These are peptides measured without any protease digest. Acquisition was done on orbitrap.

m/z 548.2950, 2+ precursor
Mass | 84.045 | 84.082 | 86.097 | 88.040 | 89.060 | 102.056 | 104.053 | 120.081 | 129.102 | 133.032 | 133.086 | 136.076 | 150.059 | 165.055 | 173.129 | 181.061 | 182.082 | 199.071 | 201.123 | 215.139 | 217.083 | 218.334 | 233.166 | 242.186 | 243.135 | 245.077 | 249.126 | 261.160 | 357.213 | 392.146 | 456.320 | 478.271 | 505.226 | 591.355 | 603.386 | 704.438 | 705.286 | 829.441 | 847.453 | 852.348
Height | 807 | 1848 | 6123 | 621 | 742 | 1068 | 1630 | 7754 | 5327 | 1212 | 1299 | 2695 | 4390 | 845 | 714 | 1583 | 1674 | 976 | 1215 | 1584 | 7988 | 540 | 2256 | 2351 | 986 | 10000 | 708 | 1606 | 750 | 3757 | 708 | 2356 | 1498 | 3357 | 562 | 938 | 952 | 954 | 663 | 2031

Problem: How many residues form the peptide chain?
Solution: Length: 9 residues.

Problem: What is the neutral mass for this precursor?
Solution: M = (m/z − 1.00728) × 2 = 1094.575 Da.

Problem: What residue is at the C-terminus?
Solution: Methionine (M)

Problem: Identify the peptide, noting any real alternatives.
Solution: {"DEFIIKTVM": "very high"}

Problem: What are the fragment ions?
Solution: 84.045 (imm(E-H2O)), 84.082 (imm(K-NH3)), 86.097 (imm(L/I)), 88.040 (a1), 102.056 (imm(E)), 104.053 (imm(M)), 120.081 (imm(F)), 150.059 (y1), 173.129 (int. TV-CO), 201.123 (int. TV), 217.083 (a2), 233.166 (int. FI-CO), 242.186 (int. IK), 245.077 (b2), 249.126 (y2), 261.160 (int. FI), 392.146 (b3), 456.320 (int. IIKT), 478.271 (y4), 505.226 (b4), 591.355 (y5), 704.438 (y6), 829.441 (b7-H2O), 847.453 (b7)

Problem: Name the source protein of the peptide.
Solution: Phosphatidylinositol 4-phosphate 5-kinase type-1 gamma (PIP5K1C, O60331), residues 183 to 191.

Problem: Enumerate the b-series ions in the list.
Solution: b2, b3, b4 and b7.

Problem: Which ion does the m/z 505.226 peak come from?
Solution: The peak at m/z 505.226 is the ion b4, which here means the first 4 residues (DEFI), charge 1+.

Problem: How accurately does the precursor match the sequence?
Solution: Error in ppm: +6.6 (calculated m/z 548.2914).